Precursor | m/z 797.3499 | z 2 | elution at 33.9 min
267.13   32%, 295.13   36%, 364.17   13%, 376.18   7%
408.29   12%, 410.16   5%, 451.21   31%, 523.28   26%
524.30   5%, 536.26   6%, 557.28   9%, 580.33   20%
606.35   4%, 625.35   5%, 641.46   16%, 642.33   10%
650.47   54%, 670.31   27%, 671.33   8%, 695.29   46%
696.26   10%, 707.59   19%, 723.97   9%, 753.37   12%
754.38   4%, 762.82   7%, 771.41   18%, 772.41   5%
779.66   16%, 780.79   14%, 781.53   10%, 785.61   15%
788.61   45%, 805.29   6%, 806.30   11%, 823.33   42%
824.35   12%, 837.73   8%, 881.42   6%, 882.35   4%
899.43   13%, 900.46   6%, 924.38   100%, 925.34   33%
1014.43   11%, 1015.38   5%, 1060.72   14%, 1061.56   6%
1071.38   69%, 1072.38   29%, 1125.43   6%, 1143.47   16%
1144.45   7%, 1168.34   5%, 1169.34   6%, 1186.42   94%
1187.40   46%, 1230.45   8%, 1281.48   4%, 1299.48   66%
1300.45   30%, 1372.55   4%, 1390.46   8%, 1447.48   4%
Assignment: FFLDFTQDESC[Carbamidomethyl]GK
Probability: 99%
Elemental formula: C71H100N16O24S | Theoretical neutral mass: 1592.6817 Da | Bonds covered: 12 of 12 | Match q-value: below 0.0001 | Protein: NADH dehydrogenase (B2M23_11930, A0AAC9QUJ7) | Position in protein: 447-459 | Taxon: Eubacterium limosum
Ion assignments: {"364.17": "y3+", "451.21": "y4+", "580.33": "y5+", "695.29": "y6+", "823.33": "y7+", "924.38": "y8+", "1071.38": "y9+", "536.26": "y9++", "1186.42": "y10+", "1299.48": "y11+", "650.47": "y11++", "723.97": "y12++", "295.13": "b2+", "408.29": "b3+", "523.28": "b4+", "670.31": "b5+", "771.41": "b6+", "899.43": "b7+", "1014.43": "b8+", "1143.47": "b9+", "1230.45": "b10+", "1390.46": "b11+", "1447.48": "b12+", "805.29": "y7-H2O+", "806.30": "y7-NH3+", "1168.34": "y10-H2O+", "1281.48": "y11-H2O+", "641.46": "y11-H2O++", "753.37": "b6-H2O+", "881.42": "b7-H2O+", "1125.43": "b9-H2O+", "1372.55": "b11-H2O+", "267.13": "a2+", "788.61": "parent-H2O++", "524.30": "b4+ iso1", "671.33": "b5+ iso1", "696.26": "y6+ iso1", "772.41": "b6+ iso1", "824.35": "y7+ iso1", "900.46": "b7+ iso1", "925.34": "y8+ iso1", "1015.38": "b8+ iso1", "1072.38": "y9+ iso1", "1144.45": "b9+ iso1", "1187.40": "y10+ iso1", "1300.45": "y11+ iso1"}

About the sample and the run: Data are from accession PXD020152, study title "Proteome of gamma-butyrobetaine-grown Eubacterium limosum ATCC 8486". Origin (species): Eubacterium limosum. Sample conditions: strain: ATCC 8486; genome: CP019962.1; material: cells; treatment: gamma-butyrobetaine as growth substrate; dose: 50 mM; medium: defined anaerobic low salt medium. The protease here was trypsin. Acquisition instrument: Orbitrap Fusion. Fragments were measured at unit resolution, so match them within 0.5 m/z.